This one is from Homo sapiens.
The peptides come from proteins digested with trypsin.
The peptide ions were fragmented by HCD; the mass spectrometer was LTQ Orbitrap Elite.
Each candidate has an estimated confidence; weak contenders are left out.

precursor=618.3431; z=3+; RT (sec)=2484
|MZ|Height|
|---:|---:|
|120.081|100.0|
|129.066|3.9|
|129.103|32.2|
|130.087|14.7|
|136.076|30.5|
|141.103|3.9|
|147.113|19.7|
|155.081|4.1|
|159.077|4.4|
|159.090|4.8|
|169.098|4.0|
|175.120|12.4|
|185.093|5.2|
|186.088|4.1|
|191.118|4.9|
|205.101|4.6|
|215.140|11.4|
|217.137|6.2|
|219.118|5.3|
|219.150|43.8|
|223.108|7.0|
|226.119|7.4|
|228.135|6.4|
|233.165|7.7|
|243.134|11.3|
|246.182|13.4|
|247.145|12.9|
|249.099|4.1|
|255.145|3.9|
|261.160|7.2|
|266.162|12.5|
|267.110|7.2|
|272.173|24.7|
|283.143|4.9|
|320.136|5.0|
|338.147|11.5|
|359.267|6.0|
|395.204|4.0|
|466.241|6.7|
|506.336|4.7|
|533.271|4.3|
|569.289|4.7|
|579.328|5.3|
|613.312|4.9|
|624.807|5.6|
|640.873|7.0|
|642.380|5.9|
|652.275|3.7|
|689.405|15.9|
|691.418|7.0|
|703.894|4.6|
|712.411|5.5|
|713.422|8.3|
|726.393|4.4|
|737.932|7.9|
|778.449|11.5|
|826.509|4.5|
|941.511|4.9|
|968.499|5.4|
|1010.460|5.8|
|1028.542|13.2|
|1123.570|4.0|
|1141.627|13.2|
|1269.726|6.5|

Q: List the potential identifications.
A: VFAEHKISYSGQFLVK
Assignment confidence: high, 90%

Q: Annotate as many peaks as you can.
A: 120.08 F immonium, 129.10 y1-H2O, 130.09 y1-NH3, 136.08 Y immonium, 147.11 y1, 186.09 int. GQ, 219.15 a2, 233.17 int. FL-CO, 246.18 y2, 247.15 b2, 249.10 int. EH-H2O, 261.16 int. FL, 266.16 int. HK, 267.11 int. EH, 320.14 int. AEH-H2O, 338.15 int. AEH, 359.27 y3, 395.20 int. EHK, 466.24 int. AEHK, 506.34 y4, 691.42 y6, 703.89 y12^2, 778.45 y7, 941.51 y8, 1028.54 y9, 1141.63 y10, 1269.73 y11

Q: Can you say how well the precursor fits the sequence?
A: Error +10.3 ppm vs. calculated m/z 618.3367.

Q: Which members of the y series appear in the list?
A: y1, y2, y3, y4, y6, y7, y8, y9, y10, y11 and y12.